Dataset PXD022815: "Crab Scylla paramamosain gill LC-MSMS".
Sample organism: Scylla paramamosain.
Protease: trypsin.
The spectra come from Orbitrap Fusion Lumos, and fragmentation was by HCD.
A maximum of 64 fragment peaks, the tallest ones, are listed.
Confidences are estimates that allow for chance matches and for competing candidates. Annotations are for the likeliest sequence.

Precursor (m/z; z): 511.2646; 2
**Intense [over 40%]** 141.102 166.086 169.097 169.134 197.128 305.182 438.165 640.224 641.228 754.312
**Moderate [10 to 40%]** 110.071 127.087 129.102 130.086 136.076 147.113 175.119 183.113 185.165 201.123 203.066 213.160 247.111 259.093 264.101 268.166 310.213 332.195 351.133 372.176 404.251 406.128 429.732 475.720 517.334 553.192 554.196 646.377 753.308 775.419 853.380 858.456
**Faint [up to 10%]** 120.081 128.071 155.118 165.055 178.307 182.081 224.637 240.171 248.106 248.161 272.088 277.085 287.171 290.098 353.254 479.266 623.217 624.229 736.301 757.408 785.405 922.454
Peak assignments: {"147.113": "y1 +K", "248.161": "y2 +T", "305.182": "y3 +G", "404.251": "y4 +V", "517.334": "y5 +I", "646.377": "y6 +E", "775.419": "y7 +E", "922.454": "y8 +M(+15.99)", "247.111": "b2 +VM(+15.99)", "129.102": "y1-H2O", "130.086": "y1-NH3", "287.171": "y3-H2O", "757.408": "y7-H2O", "858.456": "y8-CH4SO", "183.113": "b2-CH4SO", "479.266": "precursor-CH4SO++"}
Call: VM(+15.99)EEIVGTK
Certainty: 0.90
Mods: oxidation on M2
Backbone bonds with an ion: 8 of 8
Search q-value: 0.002
Protein match: Carboxypeptidase (O3P69_005946, A0AAW0U4V9)
Residues: 416-424
Protein's organism: Scylla paramamosain
Observed mass: 1020.515 Da
Stretches of unproven order: none